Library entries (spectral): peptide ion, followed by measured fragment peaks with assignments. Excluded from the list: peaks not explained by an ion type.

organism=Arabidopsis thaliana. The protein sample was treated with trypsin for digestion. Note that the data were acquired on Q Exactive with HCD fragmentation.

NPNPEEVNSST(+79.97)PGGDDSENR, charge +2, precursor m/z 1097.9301
175.1188;67 [y(1)]
195.0768;86 [b(2)-NH3]
212.1031;416 [b(2)]
309.1195;94 [b(3)-NH3]
326.1460;217 [b(3)]
356.1447;72 [int(PEE)]
505.2363;162 [y(4)]
552.2392;69 [b(5)]
620.2632;149 [y(5)]
681.2834;90 [b(6)]
763.3234;69 [b(7)-NH3]
780.3500;104 [b(7)]
849.3339;64 [y(8)]
877.3671;145 [b(8)-NH3]
935.3610;260 [y(17) 2+]
946.3864;999 [y(9)]
981.4304;65 [b(9)]
992.3820;192 [y(18) 2+]
1029.4221;107 [y(10)-H3PO4]
1040.9119;232 [y(19) 2+]
1048.9403;126 [parent-H3PO4 2+]
1088.9241;165 [parent-H2O 2+]
1089.4213;344 [parent-NH3 2+]
1127.3955;65 [y(10)]
1151.4958;214 [b(11)-H3PO4]
1214.4343;68 [y(11)]
1301.4646;139 [y(12)]
1415.5094;225 [y(13)]
1514.5826;144 [y(14)]
1771.7386;137 [y(17)-H3PO4]
1869.7122;303 [y(17)]
Probability correct: 98%